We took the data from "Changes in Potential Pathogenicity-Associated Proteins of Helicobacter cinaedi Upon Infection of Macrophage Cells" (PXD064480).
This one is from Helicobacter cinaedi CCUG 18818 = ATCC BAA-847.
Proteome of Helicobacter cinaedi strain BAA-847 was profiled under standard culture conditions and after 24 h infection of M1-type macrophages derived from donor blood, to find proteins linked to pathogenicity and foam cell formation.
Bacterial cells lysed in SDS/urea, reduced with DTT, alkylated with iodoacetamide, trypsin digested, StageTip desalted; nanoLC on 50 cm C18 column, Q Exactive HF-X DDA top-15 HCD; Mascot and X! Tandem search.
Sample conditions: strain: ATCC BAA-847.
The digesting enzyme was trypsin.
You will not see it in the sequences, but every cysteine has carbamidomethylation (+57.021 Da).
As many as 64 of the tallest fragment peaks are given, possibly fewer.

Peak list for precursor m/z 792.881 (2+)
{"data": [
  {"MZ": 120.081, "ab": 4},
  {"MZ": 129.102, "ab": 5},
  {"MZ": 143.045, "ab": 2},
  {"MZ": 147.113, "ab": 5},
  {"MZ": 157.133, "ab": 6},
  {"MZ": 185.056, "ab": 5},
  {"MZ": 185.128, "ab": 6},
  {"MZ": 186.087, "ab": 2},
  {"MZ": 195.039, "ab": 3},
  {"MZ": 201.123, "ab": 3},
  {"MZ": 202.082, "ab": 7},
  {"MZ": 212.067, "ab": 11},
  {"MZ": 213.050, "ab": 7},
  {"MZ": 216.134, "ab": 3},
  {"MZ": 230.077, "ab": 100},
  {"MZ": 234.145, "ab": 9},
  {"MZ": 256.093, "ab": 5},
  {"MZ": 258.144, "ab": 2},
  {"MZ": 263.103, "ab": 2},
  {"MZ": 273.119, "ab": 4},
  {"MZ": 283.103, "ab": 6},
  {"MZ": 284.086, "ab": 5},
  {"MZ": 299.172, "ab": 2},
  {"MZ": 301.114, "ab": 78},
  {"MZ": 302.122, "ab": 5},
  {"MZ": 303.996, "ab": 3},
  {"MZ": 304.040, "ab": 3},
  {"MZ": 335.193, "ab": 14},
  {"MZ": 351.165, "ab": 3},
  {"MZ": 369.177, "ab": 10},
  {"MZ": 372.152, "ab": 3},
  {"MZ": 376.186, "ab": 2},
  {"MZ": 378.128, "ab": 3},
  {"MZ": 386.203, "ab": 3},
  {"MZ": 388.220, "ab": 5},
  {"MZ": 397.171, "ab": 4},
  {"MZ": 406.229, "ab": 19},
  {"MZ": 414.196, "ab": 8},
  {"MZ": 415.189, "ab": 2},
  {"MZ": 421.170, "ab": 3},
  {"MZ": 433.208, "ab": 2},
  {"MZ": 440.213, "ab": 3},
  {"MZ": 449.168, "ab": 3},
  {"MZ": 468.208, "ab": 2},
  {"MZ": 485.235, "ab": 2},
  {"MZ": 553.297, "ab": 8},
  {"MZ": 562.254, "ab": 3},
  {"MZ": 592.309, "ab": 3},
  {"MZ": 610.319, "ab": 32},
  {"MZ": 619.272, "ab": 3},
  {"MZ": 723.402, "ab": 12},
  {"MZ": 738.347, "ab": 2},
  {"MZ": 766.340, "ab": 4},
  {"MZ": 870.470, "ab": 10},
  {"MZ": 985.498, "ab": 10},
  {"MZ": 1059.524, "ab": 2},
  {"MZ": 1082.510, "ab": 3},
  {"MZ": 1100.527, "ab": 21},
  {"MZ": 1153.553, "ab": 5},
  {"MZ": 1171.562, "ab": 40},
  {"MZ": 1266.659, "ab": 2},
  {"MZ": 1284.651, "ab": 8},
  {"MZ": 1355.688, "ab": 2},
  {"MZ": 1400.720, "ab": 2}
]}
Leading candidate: DNALADDFLGFATSK (secure, 99%)
Mods: none
Chemical formula: C70H105N17O25
Stretches of unproven order: D1-N2
Fragment annotation:
| m/z | ion |
|---|---|
| 147.11 | y1 |
| 234.15 | y2 |
| 335.19 | y3 |
| 406.23 | y4 |
| 553.30 | y5 |
| 610.32 | y6 |
| 723.40 | y7 |
| 870.47 | y8 |
| 985.50 | y9 |
| 1100.53 | y10 |
| 1171.56 | y11 |
| 1284.65 | y12 |
| 1355.69 | y13 |
| 230.08 | b2 |
| 301.11 | b3 |
| 414.20 | b4 |
| 485.24 | b5 |
| 129.10 | y1-18 |
| 216.13 | y2-18 |
| 388.22 | y4-18 |
| 592.31 | y6-18 |
| 1082.51 | y10-18 |
| 1153.55 | y11-18 |
| 212.07 | b2-18 |
| 213.05 | b2-17 |
| 283.10 | b3-18 |
| 284.09 | b3-17 |
| 397.17 | b4-17 |
| 468.21 | b5-17 |
| 202.08 | a2 |
| 273.12 | a3 |
| 386.20 | a4 |
| 157.13 | internal-AL-28 |
| 185.13 | internal-AL |
| 186.09 | internal-NA |
| 263.10 | internal-DF |
| 299.17 | internal-NAL |
| 376.19 | internal-DFL |
| 378.13 | internal-DDF |
| 433.21 | internal-DFLG |
| 449.17 | internal-ADDF |
| 120.08 | imm. F |